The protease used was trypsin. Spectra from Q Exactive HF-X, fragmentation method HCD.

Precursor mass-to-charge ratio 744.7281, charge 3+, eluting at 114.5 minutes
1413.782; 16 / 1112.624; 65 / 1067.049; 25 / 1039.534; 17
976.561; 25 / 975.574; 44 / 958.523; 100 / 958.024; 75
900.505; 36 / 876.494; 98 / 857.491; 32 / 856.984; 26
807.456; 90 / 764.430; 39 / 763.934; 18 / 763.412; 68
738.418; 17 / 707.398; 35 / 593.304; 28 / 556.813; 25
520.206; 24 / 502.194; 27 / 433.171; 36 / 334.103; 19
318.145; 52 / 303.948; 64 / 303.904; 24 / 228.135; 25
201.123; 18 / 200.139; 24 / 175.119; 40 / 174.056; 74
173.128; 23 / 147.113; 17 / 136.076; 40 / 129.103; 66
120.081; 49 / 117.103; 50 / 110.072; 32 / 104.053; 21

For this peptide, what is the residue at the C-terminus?
Arginine (R)

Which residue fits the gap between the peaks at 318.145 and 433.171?
The match is aspartate (D): gap 115.026, residue mass 115.027.

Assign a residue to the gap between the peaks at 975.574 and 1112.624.
A difference of 137.050 is observed; it matches histidine (H), residue mass 137.059.

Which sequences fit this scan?
1) VW[+31.9898]DSVSLSTLHVLGLGVFDR, highly likely

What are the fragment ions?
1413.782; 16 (y13) / 1112.624; 65 (y10) / 1067.049; 25 (y19++) / 1039.534; 17 (none)
976.561; 25 (none) / 975.574; 44 (y9) / 958.523; 100 (y9-NH3) / 958.024; 75 (y18++)
900.505; 36 (y17++) / 876.494; 98 (y8) / 857.491; 32 (y16++ 13C) / 856.984; 26 (y16++)
807.456; 90 (y15++) / 764.430; 39 (none) / 763.934; 18 (y14++) / 763.412; 68 (y7)
738.418; 17 (none) / 707.398; 35 (y13++) / 593.304; 28 (y5) / 556.813; 25 (y10++)
520.206; 24 (b4) / 502.194; 27 (b4-H2O) / 433.171; 36 (b3) / 334.103; 19 (internal-W[+31.9898]D)
318.145; 52 (b2) / 303.948; 64 (none) / 303.904; 24 (none) / 228.135; 25 (internal-GLG)
201.123; 18 (internal-SL) / 200.139; 24 (none) / 175.119; 40 (y1) / 174.056; 74 (none)
173.128; 23 (internal-SL-CO) / 147.113; 17 (none) / 136.076; 40 (none) / 129.103; 66 (none)
120.081; 49 (imm F) / 117.103; 50 (none) / 110.072; 32 (imm H) / 104.053; 21 (none)